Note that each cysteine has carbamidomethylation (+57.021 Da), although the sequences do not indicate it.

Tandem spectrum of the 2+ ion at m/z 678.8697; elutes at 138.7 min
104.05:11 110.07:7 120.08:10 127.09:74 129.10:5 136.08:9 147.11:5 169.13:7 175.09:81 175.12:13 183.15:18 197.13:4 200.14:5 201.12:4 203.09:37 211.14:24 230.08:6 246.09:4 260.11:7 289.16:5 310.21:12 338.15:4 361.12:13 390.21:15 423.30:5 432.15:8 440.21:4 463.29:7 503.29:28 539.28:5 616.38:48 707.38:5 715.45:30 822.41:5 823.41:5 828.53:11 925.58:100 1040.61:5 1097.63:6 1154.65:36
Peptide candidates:
1) AMGGDPLVLLTNR - 0.99
Chemical formula: C58H101N17O18S; Precursor mass error: +1.3 ppm; Cleavages seen: 11 of 12; Protein match: EGF-like domain-containing protein (gldi-2, Q7JP80); Position in protein: 482-494; Precursor neutral mass: 1355.725 Da; Order taken from the database: A1-M2
Matched peaks: 104.05: Imm-M, 175.09: a_2, 175.12: y_1, 183.15: internal PL-CO, 203.09: b_2, 211.14: internal PL, 230.08: internal GGD, 246.09: internal MGG, 260.11: b_3, 289.16: y_2, 310.21: internal PLV, 361.12: internal MGGD, 390.21: y_3, 423.30: internal PLVL, 432.15: b_5, 463.29: y_8++, 503.29: y_4, 616.38: y_5, 715.45: y_6, 828.53: y_7, 925.58: y_8, 1040.61: y_9, 1097.63: y_10, 1154.65: y_11

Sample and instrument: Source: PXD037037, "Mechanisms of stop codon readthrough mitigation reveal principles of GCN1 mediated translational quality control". Species listed for the study: Caenorhabditis elegans and Homo sapiens. Peptides were produced with trypsin as the protease. The spectra come from Q Exactive HF, and fragmentation was by HCD.